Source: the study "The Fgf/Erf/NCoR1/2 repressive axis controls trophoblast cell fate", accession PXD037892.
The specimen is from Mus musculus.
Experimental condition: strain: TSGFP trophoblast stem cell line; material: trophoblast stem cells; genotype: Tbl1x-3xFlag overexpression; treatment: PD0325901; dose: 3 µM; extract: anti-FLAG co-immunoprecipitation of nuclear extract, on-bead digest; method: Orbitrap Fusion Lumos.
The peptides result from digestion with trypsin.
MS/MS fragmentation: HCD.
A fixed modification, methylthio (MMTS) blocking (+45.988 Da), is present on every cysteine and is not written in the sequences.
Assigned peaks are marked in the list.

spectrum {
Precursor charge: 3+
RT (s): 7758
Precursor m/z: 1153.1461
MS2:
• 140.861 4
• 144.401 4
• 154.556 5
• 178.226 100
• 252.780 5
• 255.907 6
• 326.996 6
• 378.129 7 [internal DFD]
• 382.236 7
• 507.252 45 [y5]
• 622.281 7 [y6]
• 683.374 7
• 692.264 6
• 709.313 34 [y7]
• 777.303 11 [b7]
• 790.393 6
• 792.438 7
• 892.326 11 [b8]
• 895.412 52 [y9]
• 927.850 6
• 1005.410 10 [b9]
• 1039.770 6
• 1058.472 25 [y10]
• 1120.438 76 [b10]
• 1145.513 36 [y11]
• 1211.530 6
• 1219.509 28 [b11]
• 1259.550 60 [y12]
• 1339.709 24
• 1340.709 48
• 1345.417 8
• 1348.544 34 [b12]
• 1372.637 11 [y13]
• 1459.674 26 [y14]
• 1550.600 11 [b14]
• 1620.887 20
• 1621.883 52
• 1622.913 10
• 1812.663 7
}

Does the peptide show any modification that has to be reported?
Modifications to report: none.

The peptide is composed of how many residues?
Its length is 32 residues.

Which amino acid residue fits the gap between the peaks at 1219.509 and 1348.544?
The gap equals 129.035 and corresponds to glutamate (E), which has a residue mass of 129.043.

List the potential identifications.
RSSSEDDDLDVESDFDDASINSYSVSDGSTSR
Confidence: 0.99